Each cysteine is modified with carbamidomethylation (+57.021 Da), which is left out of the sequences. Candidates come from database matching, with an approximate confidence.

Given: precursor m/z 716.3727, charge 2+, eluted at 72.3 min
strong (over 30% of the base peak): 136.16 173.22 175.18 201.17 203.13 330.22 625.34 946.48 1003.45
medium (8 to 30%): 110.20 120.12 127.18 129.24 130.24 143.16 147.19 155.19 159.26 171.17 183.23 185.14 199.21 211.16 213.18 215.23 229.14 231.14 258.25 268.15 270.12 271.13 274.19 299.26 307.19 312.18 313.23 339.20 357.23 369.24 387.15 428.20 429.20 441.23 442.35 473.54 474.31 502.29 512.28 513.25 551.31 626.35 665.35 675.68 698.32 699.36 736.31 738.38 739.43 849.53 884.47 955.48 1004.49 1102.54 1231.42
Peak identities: [(147.19, "y1"), (307.19, "y2"), (551.31, "y4"), (665.35, "y5"), (736.31, "y6"), (849.53, "y7"), (946.48, "y8"), (1003.45, "y9"), (502.29, "y9^2"), (1102.54, "y10"), (201.17, "b2"), (330.22, "b3"), (429.20, "b4"), (312.18, "b3-H2O"), (173.22, "a2"), (1004.49, "y9 13C")]
Peptide: TVEVGPLANMLCK (near certain, 99%)
Matched intensity: 39%
Bonds covered: 10 of 12
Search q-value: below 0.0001
Measured neutral mass: 1430.731 Da
Residues the ladder does not order: T1-V2, M10-L11

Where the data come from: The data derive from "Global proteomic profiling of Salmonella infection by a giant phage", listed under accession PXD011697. The sample was obtained from Salmonella phage SPN3US. Sample conditions: material: cells; medium: M9CA medium with glucose. Proteolysis was carried out with trypsin. The experiment used Orbitrap Fusion Lumos as its mass spectrometer. Fragment m/z values are accurate only to about 0.5.